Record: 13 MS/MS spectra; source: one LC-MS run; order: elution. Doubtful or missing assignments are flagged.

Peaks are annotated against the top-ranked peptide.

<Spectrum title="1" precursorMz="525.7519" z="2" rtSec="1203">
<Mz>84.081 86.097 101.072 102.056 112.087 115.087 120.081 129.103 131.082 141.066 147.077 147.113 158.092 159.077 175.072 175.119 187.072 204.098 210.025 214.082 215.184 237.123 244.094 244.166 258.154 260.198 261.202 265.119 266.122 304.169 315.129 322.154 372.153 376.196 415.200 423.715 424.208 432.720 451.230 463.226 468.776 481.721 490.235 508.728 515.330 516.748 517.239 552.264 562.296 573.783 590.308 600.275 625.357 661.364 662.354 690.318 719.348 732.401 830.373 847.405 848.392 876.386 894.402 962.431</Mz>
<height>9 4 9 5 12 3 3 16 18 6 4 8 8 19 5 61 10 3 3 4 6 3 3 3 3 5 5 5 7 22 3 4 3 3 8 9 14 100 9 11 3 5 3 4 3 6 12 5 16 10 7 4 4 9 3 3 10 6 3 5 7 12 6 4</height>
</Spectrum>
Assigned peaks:
  101.072 imm(Q)
  102.056 imm(E)
  112.087 imm(R-NH3)
  120.081 imm(F)
  158.092 y1-NH3
  159.077 a2
  175.119 y1
  187.072 b2
  244.094 internal-DQ
  304.169 y4^2+
  315.129 b3
  423.715 y6-H2O^2+
  424.208 y6-NH3^2+
  432.720 y6^2+
  451.230 y3
  481.721 y7-NH3^2+
  490.235 y7^2+
  516.748 parent-H2O^2+
  517.239 parent-NH3^2+
  590.308 y4-NH3
  600.275 b5
  719.348 y5-NH3
  847.405 y6-NH3
  848.392 a7
  876.386 b7
  962.431 y7-NH3
Proposed peptides:
#1 ADQERFER (prob. 99%)

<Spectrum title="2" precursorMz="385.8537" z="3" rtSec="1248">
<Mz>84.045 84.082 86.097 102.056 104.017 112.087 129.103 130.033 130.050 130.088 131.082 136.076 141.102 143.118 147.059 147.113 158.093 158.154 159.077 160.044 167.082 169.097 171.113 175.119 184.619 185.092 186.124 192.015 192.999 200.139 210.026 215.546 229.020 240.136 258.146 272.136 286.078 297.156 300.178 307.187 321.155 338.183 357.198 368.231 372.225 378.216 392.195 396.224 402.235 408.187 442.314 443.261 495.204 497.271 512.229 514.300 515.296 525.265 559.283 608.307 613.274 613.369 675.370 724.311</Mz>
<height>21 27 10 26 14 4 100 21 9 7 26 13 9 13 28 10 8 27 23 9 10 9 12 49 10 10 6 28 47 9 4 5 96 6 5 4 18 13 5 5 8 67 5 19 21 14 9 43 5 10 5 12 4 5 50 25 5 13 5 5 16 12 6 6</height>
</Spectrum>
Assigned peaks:
  84.045 imm(E-H2O)
  84.082 imm(K-NH3)
  102.056 a1
  112.087 imm(R-NH3)
  136.076 imm(Y)
  158.093 y1-NH3
  159.077 a2
  175.119 y1
  297.156 b3-H2O
  321.155 y2-NH3
  338.183 y2
  396.224 b4-H2O
  495.204 y3-NH3
  512.229 y3
  525.265 b5-H2O
  613.274 y4
  724.311 y5-H2O
Proposed peptides:
#1 EGKVETC(+71.04)YR (prob. 90%)

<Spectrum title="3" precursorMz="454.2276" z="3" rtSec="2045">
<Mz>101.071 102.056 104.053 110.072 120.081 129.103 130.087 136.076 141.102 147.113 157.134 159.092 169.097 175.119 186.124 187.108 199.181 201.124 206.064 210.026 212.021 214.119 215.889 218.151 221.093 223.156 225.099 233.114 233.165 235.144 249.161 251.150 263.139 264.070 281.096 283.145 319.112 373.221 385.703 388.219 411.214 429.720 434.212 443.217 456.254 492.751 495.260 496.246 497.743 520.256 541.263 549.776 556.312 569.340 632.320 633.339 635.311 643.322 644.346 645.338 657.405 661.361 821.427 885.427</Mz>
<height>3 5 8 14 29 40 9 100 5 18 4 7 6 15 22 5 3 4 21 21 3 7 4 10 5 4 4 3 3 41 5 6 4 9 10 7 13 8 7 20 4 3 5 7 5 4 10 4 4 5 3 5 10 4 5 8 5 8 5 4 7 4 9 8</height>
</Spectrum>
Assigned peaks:
  104.053 imm(M)
  110.072 imm(H)
  136.076 imm(Y)
  175.119 y1
  235.144 a2
  263.139 b2
  373.221 y3
  385.703 y6^2+
  434.212 y7-H2O^2+
  443.217 y7^2+
  456.254 y4-CH4SO
  492.751 y8^2+
  520.256 y4
  541.263 y9-NH3^2+
  549.776 y9^2+
  569.340 y5-CH4SO
  633.339 y5
  821.427 y7-CH4SO
  885.427 y7
Proposed peptides:
#1 YVNVN(+0.98)HIM(+15.99)PTR (prob. 99%)

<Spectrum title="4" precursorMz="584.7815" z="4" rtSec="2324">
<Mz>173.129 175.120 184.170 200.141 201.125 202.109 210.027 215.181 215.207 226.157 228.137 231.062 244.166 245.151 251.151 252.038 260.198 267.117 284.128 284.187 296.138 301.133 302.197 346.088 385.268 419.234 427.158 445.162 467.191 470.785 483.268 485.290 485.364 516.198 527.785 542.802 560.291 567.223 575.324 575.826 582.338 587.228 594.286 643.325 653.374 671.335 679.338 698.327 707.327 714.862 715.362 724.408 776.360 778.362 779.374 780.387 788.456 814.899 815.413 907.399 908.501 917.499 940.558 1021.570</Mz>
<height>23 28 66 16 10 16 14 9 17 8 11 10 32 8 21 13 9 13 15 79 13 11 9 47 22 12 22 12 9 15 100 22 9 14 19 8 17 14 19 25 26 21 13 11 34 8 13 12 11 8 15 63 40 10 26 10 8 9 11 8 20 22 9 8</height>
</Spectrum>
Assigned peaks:
  301.133 b2
  560.291 y4
  594.286 b9^2+
  643.325 y5-CH4SO
  679.338 b11^2+
  707.327 y5
  714.862 b12^2+
  715.362 b12^2+ iso1
  778.362 y6
  779.374 b13^2+
  814.899 b14^2+
  907.399 y7
Proposed peptides:
#1 YHDRKEFPNLGAEAM(+15.99)FEHK as its M+1 isotope (prob. 75%)
#2 something else (prob. 25%)

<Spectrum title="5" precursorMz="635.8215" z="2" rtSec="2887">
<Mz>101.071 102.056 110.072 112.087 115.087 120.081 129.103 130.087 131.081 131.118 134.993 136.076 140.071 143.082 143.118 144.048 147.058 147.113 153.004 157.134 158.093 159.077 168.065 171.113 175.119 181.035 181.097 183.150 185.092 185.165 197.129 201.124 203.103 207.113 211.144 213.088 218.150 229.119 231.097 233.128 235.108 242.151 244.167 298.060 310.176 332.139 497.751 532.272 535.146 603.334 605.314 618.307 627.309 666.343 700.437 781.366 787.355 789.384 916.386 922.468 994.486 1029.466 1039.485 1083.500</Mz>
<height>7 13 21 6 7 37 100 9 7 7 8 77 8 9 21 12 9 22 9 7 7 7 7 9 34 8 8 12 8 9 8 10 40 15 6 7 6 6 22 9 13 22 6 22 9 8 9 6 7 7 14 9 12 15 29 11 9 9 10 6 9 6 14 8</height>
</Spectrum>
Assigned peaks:
  112.087 imm(R-NH3)
  120.081 imm(F)
  136.076 imm(Y)
  143.118 a2
  158.093 y1-NH3
  171.113 b2
  175.119 y1
  332.139 y2-NH3
  605.314 b5
  627.309 parent-NH3^2+
  666.343 y5
  781.366 y6
  922.468 b8
  1083.500 y8-NH3
Proposed peptides:
#1 GIYRDFGLC(+71.04)R (prob. 90%)

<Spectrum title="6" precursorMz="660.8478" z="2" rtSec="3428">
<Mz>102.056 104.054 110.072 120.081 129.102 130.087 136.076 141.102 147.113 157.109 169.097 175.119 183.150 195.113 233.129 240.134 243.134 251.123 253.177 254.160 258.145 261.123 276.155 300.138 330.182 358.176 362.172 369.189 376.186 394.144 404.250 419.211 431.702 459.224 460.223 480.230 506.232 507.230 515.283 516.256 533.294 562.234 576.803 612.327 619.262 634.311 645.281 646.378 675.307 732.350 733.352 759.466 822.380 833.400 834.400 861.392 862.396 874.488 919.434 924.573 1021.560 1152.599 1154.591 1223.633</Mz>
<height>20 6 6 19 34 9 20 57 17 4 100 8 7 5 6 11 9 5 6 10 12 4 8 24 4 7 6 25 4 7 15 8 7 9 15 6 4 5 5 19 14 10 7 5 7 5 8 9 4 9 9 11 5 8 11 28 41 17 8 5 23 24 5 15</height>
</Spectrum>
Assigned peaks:
  102.056 imm(E)
  104.054 imm(M)
  120.081 imm(F)
  129.102 y1-H2O
  130.087 y1-NH3
  141.102 a2
  147.113 y1
  169.097 b2
  243.134 internal-IE
  258.145 y2-H2O
  276.155 y2
  300.138 b3
  376.186 internal-FDL
  394.144 internal-MFD
  404.250 y3
  507.230 internal-MFDL
  515.283 y4-H2O
  533.294 y4
  562.234 b5
  576.803 y9^2+
  612.327 y10^2+
  646.378 y5
  759.466 y6
  874.488 y7
  1021.560 y8
  1152.599 y9
  1223.633 y10
Proposed peptides:
#1 PAMFDLIEKEK (prob. 99%)

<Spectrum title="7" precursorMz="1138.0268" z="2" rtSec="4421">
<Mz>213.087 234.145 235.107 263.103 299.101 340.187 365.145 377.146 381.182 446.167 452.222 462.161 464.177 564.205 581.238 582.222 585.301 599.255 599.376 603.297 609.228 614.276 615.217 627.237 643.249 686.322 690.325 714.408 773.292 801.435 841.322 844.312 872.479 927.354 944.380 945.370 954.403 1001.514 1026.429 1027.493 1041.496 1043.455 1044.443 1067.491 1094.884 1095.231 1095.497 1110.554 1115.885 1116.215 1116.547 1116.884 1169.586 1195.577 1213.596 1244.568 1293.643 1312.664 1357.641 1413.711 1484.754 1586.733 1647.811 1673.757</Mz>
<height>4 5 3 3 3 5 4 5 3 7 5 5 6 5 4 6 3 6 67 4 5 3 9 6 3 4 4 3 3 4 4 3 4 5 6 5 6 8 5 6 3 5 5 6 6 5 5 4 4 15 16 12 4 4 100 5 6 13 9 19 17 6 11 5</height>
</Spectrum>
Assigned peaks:
  213.087 internal-PD
  235.107 a2
  263.103 b2
  340.187 internal-PEL
  365.145 internal-NSY
  377.146 b3
  446.167 b4-H2O
  464.177 b4
  599.376 y5
  609.228 b5-H2O
  627.237 b5
  714.408 y6
  801.435 y7
  844.312 b7-NH3
  872.479 y8
  944.380 b8-H2O
  945.370 b8-NH3
  1001.514 y9
  1043.455 b9-H2O
  1116.547 y10
  1195.577 y11-H2O
  1213.596 y11
  1312.664 y12
  1413.711 y13
  1484.754 y14
  1647.811 y15
Proposed peptides:
#1 FDNSYYATVPDEASDPELLK as its M+1 isotope (prob. 99%)

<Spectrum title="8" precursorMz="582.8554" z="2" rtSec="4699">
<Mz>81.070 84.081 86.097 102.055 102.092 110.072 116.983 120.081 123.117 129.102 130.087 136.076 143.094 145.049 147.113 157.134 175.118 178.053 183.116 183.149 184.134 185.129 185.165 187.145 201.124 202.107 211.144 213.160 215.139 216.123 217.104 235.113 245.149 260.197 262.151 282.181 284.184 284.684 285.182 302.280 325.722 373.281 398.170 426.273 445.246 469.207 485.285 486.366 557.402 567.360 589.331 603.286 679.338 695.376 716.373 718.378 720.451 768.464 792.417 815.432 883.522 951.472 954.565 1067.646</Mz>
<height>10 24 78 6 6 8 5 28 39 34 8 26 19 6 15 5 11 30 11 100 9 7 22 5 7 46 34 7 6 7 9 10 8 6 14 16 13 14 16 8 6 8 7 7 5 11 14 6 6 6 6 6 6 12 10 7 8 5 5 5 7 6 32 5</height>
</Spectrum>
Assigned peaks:
  84.081 imm(K-NH3)
  86.097 imm(L/I)
  129.102 y1-H2O
  130.087 y1-NH3
  136.076 imm(Y)
  147.113 y1
  183.149 a2
  211.144 b2
  260.197 y2
  282.181 b3
  373.281 y3
  398.170 internal-AYY
  445.246 b4
  469.207 internal-AYYA
  486.366 y4
  557.402 y5
  883.522 y7
  954.565 y8
  1067.646 y9
Proposed peptides:
#1 PIAYYALLLK (prob. 99%)

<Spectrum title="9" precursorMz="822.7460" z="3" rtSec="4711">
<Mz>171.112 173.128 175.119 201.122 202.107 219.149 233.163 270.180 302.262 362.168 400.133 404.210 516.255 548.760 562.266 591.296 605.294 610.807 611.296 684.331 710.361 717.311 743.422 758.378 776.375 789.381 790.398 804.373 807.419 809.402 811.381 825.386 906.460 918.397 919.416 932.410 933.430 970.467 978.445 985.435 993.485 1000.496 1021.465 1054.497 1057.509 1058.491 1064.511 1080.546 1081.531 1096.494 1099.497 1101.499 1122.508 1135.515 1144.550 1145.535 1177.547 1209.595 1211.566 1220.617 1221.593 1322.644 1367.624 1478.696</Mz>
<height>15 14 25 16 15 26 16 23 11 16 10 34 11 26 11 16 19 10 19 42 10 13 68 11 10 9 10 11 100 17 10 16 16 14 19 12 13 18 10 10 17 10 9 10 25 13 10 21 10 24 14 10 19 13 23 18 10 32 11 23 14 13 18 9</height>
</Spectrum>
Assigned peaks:
  171.112 b2
  175.119 y1
  270.180 b3
  404.210 y7^2+
  548.760 b10^2+
  562.266 internal-PVM(+15.99)FA
  605.294 b11^2+
  611.296 y5
  710.361 y6
  743.422 y7-CH4SO
  790.398 y7-NH3
  807.419 y7
  970.467 y8
  1057.509 y9
  1080.546 y10-CH4SO
  1096.494 b10
  1144.550 y10
  1209.595 b11
Proposed peptides:
#1 LGVVEC(+71.04)ASHELLSSYPVM(+15.99)FAAR (prob. 65%)
#2 something else (prob. 35%)

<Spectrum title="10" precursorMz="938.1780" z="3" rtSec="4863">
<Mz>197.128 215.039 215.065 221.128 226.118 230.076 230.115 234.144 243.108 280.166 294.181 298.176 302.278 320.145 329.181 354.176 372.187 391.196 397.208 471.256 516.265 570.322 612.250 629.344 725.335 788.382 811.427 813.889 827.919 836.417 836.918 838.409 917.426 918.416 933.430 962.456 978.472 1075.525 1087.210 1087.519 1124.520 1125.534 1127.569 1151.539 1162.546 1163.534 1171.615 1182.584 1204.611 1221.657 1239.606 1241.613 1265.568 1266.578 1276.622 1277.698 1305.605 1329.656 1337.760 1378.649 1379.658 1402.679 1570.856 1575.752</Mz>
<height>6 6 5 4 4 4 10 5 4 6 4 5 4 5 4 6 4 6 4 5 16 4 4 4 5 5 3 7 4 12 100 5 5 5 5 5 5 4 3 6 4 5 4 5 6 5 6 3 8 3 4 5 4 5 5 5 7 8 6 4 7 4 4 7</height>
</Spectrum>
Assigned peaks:
  226.118 b3-H2O
  320.145 y3
  354.176 b4-H2O
  372.187 b4
  471.256 b5
  516.265 y5
  629.344 y6
  811.427 b9-H2O
Proposed peptides:
#1 AATQVTGVTMPLVKADKPVEFLPVTAE (prob. 60%)
#2 something else (prob. 40%)

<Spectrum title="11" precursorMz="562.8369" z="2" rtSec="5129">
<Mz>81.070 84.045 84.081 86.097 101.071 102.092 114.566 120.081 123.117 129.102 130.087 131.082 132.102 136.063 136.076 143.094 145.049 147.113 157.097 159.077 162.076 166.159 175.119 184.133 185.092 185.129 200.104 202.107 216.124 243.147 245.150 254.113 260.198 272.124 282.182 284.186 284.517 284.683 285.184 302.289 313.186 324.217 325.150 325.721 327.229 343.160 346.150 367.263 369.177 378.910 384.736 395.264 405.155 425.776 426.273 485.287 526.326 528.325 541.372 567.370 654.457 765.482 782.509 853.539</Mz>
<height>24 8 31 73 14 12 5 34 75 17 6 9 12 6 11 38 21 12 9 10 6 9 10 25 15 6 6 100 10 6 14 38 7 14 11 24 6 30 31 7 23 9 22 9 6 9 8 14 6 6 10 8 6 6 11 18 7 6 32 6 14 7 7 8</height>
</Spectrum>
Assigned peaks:
  84.045 imm(Q-NH3)
  84.081 imm(K-NH3)
  86.097 imm(L/I)
  101.071 imm(Q)
  129.102 y1-H2O
  130.087 y1-NH3
  147.113 y1
  157.097 a2
  185.092 b2
  254.113 b3-H2O
  260.198 y2
  272.124 b3
  282.182 internal-LPA
  313.186 internal-AQL
  325.150 b4-H2O
  343.160 b4
  395.264 internal-LPAL
  541.372 y5
  654.457 y6
  765.482 y7-NH3
  782.509 y7
  853.539 y8
Proposed peptides:
#1 (+27.99)-GVSAQLPALLK (prob. 85%)
#2 something else (prob. 15%)

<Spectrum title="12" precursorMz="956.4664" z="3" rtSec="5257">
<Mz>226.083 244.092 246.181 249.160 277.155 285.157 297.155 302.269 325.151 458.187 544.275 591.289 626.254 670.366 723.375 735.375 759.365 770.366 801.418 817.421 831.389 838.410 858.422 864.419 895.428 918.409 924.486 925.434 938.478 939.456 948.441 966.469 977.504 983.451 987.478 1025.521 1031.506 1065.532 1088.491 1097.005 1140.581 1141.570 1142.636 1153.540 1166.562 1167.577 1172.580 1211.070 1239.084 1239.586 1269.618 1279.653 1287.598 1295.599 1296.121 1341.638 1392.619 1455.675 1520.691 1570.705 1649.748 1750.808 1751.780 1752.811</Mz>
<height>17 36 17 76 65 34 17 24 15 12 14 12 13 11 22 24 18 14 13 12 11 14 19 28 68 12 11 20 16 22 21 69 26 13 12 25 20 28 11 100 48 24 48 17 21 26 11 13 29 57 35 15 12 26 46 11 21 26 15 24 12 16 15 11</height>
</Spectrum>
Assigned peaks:
  249.160 a2
  277.155 b2
  544.275 b5-NH3
  670.366 y5
  817.421 y6
  925.434 y15^2+
  1088.491 y18-NH3^2+
  1097.005 y18^2+
  1153.540 y19^2+
  1239.084 y21^2+
  1239.586 y21^2+ iso1
  1295.599 y22^2+
  1392.619 y11
  1520.691 y12
  1649.748 y13
  1750.808 y14
Proposed peptides:
#1 IYIGNLPMDVTEKDMDDVFYKFGR as its M+1 isotope (prob. 90%)

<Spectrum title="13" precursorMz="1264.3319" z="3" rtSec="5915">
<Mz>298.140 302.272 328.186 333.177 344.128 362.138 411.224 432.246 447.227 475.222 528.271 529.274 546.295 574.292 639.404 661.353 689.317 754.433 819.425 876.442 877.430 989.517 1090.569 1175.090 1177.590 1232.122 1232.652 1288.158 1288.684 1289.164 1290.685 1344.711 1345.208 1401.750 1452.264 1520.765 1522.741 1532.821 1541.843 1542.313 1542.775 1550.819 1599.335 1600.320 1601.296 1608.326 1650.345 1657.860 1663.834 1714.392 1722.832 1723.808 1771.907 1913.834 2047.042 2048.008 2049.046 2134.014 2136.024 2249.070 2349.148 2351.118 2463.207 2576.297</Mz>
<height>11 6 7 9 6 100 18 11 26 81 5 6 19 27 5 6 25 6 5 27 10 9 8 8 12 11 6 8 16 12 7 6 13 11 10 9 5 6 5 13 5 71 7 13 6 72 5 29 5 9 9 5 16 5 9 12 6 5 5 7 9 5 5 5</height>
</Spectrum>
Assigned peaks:
  298.140 b3-CH4SO
  328.186 internal-VDL
  333.177 y3
  344.128 b3-H2O
  362.138 b3
  411.224 b4-CH4SO
  432.246 y4
  447.227 a4
  475.222 b4
  546.295 a5
  574.292 b5
  639.404 internal-PTTLIL
  661.353 y6
  689.317 b6
  819.425 y8
  876.442 y9
  989.517 y10
  1090.569 y11
  1175.090 y23^2+
  1177.590 y12
  1288.158 y25^2+
  1290.685 y13
  1344.711 y26^2+
  1345.208 y26^2+ iso1
  1520.765 y15
  1541.843 b14
  1542.313 y30-NH3^2+
  1550.819 y30^2+
  1599.335 y31-H2O^2+
  1608.326 y31^2+
  1657.860 y32^2+
  1714.392 y33^2+
  1722.832 y17
  1771.907 y34^2+
  2047.042 y20
  2349.148 y23
Proposed peptides:
#1 M(+15.99)VDLVDPTTLILLTNSPVKSDTELSTLGSATQVGEK as its M+2 isotope (prob. 99%)

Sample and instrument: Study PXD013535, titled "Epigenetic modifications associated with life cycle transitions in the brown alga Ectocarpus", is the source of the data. The biological material was derived from Ectocarpus siliculosus. Experimental condition: strain: Ec32; material: histones from isolated nuclei; extract: acid-extracted histones, SDS-PAGE gel band, protease digest. enzyme=trypsin. Instrument and fragmentation method: Q Exactive HF-X, HCD.